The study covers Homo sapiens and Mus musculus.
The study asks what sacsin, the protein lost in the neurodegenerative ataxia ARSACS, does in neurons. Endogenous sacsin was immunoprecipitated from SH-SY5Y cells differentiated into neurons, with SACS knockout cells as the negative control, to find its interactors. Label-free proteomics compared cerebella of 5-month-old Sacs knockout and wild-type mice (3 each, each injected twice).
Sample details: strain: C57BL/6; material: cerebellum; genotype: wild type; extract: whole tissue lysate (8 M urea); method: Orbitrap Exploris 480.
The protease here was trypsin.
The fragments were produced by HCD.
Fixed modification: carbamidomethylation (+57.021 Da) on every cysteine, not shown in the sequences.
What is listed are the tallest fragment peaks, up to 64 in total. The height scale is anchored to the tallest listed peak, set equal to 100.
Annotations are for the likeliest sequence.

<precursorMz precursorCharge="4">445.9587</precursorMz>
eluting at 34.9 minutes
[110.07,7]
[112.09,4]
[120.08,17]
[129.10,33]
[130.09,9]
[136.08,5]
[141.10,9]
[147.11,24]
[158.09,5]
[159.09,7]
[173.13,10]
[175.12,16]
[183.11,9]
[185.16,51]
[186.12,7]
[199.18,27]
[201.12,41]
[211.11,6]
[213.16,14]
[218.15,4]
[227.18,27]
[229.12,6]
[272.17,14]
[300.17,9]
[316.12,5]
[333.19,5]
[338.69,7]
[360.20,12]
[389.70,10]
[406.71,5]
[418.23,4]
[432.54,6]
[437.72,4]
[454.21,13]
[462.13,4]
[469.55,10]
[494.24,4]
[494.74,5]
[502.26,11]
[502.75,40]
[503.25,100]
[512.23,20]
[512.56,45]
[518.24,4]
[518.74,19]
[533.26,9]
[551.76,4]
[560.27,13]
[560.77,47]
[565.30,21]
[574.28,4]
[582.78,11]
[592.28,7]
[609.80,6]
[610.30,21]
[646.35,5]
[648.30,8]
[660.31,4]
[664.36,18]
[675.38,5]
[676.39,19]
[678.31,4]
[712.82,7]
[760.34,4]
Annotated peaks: 175.12 [y1+] | 389.70 [y6++] | 454.21 [y7++] | 518.74 [y8++] | 582.78 [y9++] | 648.30 [y10++] | 432.54 [y10+++] | 712.82 [y11++] | 518.24 [y12+++] | 229.12 [b2+] | 158.09 [y1-NH3+] | 211.11 [b2-H2O+] | 201.12 [a2+] | 112.09 [imm(R-NH3)]
Likeliest peptide: DLQEMKEEGRQMMR
Confidence: almost certain, 99%
Calculated mass: 1779.8066 Da
Mass error: -0.5 ppm
Matched intensity: 17%
Backbone bonds with an ion: 8 of 13
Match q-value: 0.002
Observed mass: 1779.806 Da
Order not fixed by the main ion series: D1-L2, G9-M13